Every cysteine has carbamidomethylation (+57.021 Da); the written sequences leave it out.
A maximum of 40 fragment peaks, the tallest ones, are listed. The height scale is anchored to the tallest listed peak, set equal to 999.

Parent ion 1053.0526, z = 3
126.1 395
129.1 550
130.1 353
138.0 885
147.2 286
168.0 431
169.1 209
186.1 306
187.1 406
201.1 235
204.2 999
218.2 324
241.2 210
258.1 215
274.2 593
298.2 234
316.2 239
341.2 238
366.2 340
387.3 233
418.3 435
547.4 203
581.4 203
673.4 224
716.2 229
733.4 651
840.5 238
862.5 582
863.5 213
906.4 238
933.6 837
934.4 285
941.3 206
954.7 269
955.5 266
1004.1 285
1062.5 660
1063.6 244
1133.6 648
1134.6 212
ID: no confident match
Precursor neutral mass: 3156.136 Da

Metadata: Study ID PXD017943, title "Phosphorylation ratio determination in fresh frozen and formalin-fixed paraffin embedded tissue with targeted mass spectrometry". The biological material was derived from Homo sapiens. Experimental condition: material: fresh frozen brain tissue; clinical group: normal brain. Data were collected on Orbitrap Fusion Lumos. MS2 resolution: low (0.5 m/z tolerance).